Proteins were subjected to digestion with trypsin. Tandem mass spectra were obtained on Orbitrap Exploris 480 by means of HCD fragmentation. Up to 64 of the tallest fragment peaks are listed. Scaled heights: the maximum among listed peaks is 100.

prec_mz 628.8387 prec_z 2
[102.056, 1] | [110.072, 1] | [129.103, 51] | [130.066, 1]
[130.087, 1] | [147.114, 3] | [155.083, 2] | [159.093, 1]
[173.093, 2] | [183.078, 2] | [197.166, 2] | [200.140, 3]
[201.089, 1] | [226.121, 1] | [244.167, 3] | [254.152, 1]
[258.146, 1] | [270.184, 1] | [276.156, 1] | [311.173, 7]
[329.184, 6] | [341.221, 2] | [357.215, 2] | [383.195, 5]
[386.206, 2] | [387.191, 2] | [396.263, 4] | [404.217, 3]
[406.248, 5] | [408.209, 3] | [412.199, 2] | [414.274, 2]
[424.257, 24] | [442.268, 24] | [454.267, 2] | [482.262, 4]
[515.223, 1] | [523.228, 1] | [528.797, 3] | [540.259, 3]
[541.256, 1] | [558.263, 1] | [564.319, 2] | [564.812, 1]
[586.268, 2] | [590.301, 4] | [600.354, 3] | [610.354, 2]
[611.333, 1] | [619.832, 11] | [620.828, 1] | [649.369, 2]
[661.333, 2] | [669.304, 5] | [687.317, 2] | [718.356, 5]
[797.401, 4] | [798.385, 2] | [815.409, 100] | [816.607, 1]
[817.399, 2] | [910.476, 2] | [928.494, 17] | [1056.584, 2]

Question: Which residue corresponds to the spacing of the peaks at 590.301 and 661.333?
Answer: Observed 71.032, residue mass 71.037, matched to alanine (A).

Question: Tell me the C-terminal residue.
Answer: The residue is lysine (K).

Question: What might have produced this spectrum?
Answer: EAKLPGAWQEK
Match confidence: 0.99

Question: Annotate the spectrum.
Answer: 147.114 y1, 276.156 y2, 404.217 y3, 590.301 y4, 661.333 y5, 718.356 y6, 815.409 y7, 408.209 y7²⁺, 928.494 y8, 1056.584 y9, 528.797 y9²⁺, 564.319 y10²⁺, 201.089 b2, 329.184 b3, 442.268 b4, 129.103 y1-H2O, 130.087 y1-NH3, 258.146 y2-H2O, 386.206 y3-H2O, 387.191 y3-NH3, 797.401 y7-H2O, 798.385 y7-NH3, 910.476 y8-H2O, 183.078 b2-H2O, 311.173 b3-H2O, 424.257 b4-H2O, 649.369 b7-H2O, 482.262 b9-H2O²⁺, 102.056 a1, 173.093 a2, 414.274 a4, 619.832 prec-H2O²⁺, 155.083 int. PG, 200.140 int. AK, 226.121 int. PGA, 396.263 int. KLPG, 412.199 int. PGAW, 540.259 int. PGAWQ, 669.304 int. PGAWQE, 159.093 imm. W

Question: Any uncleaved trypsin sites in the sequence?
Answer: n = 1; after K3.